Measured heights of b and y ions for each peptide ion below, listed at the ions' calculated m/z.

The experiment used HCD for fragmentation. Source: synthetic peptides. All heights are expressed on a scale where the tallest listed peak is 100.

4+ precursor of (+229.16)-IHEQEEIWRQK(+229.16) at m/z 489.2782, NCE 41
240.660,33% = b2++
305.182,18% = b3++
330.721,6% = y3++
343.254,100% = b1+
369.211,16% = b4++
376.276,23% = y1+
423.761,20% = y4++
433.732,12% = b5++
480.313,82% = b2+
484.260,2% = b9+++
498.253,9% = b6++
504.334,24% = y2+
537.953,3% = y10+++
544.824,23% = y6++
609.356,50% = b3+
673.375,15% = y8++
737.414,3% = b4+
737.896,8% = y9++
866.457,2% = b5+
995.500,2% = b6+

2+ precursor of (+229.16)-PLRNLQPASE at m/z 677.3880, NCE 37
148.060,17% = y1+
235.092,23% = y2+
306.130,8% = y3+
403.182,41% = y4+
412.271,9% = b5++
440.307,8% = b2+
476.301,100% = b6++
524.827,49% = b7++
560.345,49% = b8++
603.861,26% = b9++
710.451,8% = b4+
823.535,22% = b5+
914.469,9% = y8+
951.594,87% = b6+
1119.684,9% = b8+

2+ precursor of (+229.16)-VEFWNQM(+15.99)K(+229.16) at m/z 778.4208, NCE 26
329.239,100% = b1+
376.276,46% = y1+
458.281,96% = b2+
523.311,17% = y2+
605.350,60% = b3+
614.305,4% = y7++
651.370,17% = y3+
765.413,38% = y4+
791.429,43% = b4+
905.472,30% = b5+
951.492,39% = y5+
1033.530,33% = b6+
1098.560,49% = y6+
1180.566,13% = b7+
1227.603,56% = y7+

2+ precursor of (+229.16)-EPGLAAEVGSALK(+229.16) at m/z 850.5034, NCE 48
359.213,100% = b1+
376.276,47% = y1+
456.266,8% = b2+
489.360,17% = y2+
513.287,22% = b3+
560.397,9% = y3+
626.371,16% = b4+
647.429,6% = y4+
697.408,14% = b5+
704.450,14% = y5+
768.445,7% = b6+
803.519,6% = y6+
897.488,8% = b7+
932.561,3% = y7+
996.556,1% = b8+
1003.599,3% = y8+
1053.578,1% = b9+
1074.636,2% = y9+
1140.610,1% = b10+
1341.794,2% = y12+

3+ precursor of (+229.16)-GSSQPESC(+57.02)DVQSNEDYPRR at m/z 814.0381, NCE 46
175.119,85% = y1+
214.640,13% = y3++
287.192,24% = b1+
296.172,20% = y4++
331.220,2% = y2+
374.224,42% = b2+
418.206,5% = y6++
428.273,6% = y3+
461.256,67% = b3+
589.314,100% = b4+
591.336,7% = y4+
686.367,2% = b5+
815.410,9% = b6+
902.442,3% = b7+
990.429,1% = y16++
1177.499,3% = b9+

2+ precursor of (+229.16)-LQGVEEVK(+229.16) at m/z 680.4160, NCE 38
343.254,68% = b1+
376.276,100% = y1+
471.313,56% = b2+
475.344,59% = y2+
528.334,35% = b3+
604.387,44% = y3+
627.403,39% = b4+
733.429,50% = y4+
756.445,31% = b5+
885.488,77% = b6+
889.519,57% = y6+
984.556,28% = b7+
1017.578,37% = y7+

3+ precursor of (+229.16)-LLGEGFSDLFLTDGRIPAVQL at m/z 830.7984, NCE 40
132.102,7% = y1+
260.160,11% = y2+
343.254,35% = b1+
456.338,29% = b2+
513.360,16% = b3+
527.319,11% = y5+
642.402,30% = b4+
699.424,57% = b5+
846.492,15% = b6+
853.525,22% = y8+
925.996,17% = b15++
933.524,10% = b7+
968.552,14% = y9+
1048.551,100% = b8+
1066.583,6% = b18++
1069.600,19% = y10+
1161.635,21% = b9+
1308.704,8% = b10+
1329.753,5% = y12+

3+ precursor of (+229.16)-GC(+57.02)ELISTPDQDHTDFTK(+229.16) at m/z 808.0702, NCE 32
287.192,4% = b1+
376.276,37% = y1+
447.222,6% = b2+
477.323,37% = y2+
489.266,42% = y6++
546.780,10% = y7++
576.265,45% = b3+
610.809,15% = y8++
624.392,64% = y3+
689.349,72% = b4+
716.849,58% = y10++
739.419,76% = y4+
767.373,11% = y11++
791.872,25% = b12++
810.889,12% = y12++
840.466,100% = y5+
842.396,15% = b13++
867.431,5% = y13++
889.465,41% = b6+
899.909,26% = b14++
923.973,3% = y14++
977.525,24% = y6+
990.513,47% = b7+
1023.967,3% = b16++
1092.552,13% = y7+
1202.592,31% = b9+
1220.611,3% = y8+
1330.651,6% = b10+
1335.638,4% = y9+
1432.691,14% = y10+
1445.678,34% = b11+
1533.738,1% = y11+
1620.770,3% = y12+

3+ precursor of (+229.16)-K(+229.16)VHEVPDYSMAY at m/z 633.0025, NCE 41
182.081,23% = y1+
253.118,7% = y2+
294.218,2% = b1++
343.752,4% = b2++
412.281,23% = b3++
476.803,100% = b4++
526.337,58% = b5++
574.863,3% = b6++
587.428,9% = b1+
632.377,59% = b7++
686.497,6% = b2+
713.908,6% = b8++
757.424,3% = b9++
823.555,5% = b3+
952.598,15% = b4+
1051.666,8% = b5+

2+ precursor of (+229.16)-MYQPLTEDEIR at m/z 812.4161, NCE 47
175.119,99% = y1+
288.203,75% = y2+
361.211,100% = b1+
417.246,34% = y3+
524.274,51% = b2+
532.273,10% = y4+
652.333,48% = b3+
661.315,2% = y5+
749.385,2% = b4+
762.363,3% = y6+
862.469,2% = b5+
972.500,5% = y8+

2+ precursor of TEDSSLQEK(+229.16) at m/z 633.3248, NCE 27
231.098,41% = b2+
346.124,37% = b3+
376.276,50% = y1+
433.157,17% = b4+
505.318,100% = y2+
518.280,18% = y7++
520.189,10% = b5+
746.461,58% = y4+
761.331,11% = b7+
833.493,32% = y5+
890.374,7% = b8+
920.525,17% = y6+
1035.552,27% = y7+